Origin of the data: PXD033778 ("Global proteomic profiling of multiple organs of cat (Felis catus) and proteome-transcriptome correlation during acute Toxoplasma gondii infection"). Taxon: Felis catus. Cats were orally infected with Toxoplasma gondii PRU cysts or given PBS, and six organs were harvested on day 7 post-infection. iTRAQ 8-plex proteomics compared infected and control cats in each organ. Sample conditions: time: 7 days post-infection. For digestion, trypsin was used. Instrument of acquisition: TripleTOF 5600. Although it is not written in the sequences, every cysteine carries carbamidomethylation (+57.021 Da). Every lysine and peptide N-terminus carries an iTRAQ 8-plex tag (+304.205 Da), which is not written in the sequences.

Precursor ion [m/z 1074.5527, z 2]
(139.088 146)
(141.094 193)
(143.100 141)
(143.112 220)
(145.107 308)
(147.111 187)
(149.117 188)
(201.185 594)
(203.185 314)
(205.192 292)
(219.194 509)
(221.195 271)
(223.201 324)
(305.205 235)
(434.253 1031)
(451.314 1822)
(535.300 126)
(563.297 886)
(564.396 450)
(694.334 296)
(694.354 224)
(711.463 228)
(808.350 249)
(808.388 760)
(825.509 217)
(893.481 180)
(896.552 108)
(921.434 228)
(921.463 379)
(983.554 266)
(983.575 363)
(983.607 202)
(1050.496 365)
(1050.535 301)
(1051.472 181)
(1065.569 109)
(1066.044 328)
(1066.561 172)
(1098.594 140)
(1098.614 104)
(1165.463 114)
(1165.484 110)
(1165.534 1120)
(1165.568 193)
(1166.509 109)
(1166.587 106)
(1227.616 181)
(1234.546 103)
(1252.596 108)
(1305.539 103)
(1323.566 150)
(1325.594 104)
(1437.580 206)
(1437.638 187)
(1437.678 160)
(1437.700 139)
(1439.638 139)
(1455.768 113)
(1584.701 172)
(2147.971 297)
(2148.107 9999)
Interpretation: EEMNLEDSANFIK
Match confidence: 0.99
PTMs: only the fixed ones; Chemical formula: C79[13C]14H150N22[15N]2O31S; Monoisotopic mass: 2147.1030 Da; Backbone bonds with an ion: 12 of 12; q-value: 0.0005; From protein: Sarcoplasmic/endoplasmic reticulum calcium ATPase 2 (ATP2A2, Q00779); Species: Felis catus; Precursor neutral mass: 2147.091 Da; Residues whose order the peaks leave open: none
Assigned peaks: 451.31 y1+ +K; 564.40 y2+ +I; 711.46 y3+ +F; 825.51 y4+ +N; 896.55 y5+ +A; 983.58 y6+ +S; 1098.61 y7+ +D; 434.25 b1+ +E; 563.30 b2+ +E; 694.33 b3+ +M; 808.39 b4+ +N; 921.46 b5+ +L; 1050.50 b6+ +E; 1165.53 b7+ +D; 1437.64 b10+ +SAN; 1584.70 b11+ +F; 1234.55 b8-H2O+; 535.30 a2+; 1065.57 prec-H2O++; 1066.04 prec-NH3++; 2148.11 prec+